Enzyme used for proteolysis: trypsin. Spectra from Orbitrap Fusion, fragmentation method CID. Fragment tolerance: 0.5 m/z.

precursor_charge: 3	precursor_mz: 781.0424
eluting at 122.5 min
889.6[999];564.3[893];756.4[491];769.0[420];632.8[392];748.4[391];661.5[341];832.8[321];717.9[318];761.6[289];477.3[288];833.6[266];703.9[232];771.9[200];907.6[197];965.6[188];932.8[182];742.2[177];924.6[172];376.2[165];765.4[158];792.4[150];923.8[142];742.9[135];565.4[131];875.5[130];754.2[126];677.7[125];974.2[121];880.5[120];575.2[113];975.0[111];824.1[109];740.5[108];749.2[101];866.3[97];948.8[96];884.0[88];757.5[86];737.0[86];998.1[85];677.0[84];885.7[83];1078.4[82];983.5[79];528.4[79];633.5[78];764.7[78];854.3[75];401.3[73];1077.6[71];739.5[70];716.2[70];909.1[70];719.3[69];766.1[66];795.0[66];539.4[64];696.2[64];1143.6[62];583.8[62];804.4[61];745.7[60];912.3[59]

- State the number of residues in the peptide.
  16 residues long.

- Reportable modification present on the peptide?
  Yes. Modification list: a TMT 6/10/11-plex tag on the N-terminus, phosphorylation on S3, carbamidomethylation on C6 and a TMT 6/10/11-plex tag on K16.

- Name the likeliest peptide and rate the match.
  {"(tmt)-HNS(ph)VEC(cam)LDGLDDISTK(tmt)": "99%"}

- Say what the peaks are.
  376.2 y(1), 477.3 y(2), 564.3 y(3), 792.4 y(5), 907.6 y(6), 1077.6 y(8), 539.4 y(8)^2+, 575.2 b(7)^2+, 632.8 b(8)^2+, 661.5 b(9)^2+, 717.9 b(10)^2+, 832.8 b(12)^2+, 889.6 b(13)^2+, 932.8 b(14)^2+, 983.5 b(15)^2+, 583.8 b(8)-98^2+, 880.5 b(13)-18^2+, 884.0 b(14)-98^2+, 719.3 a(4), 748.4 parent-98^3+, 565.4 y(3) isotope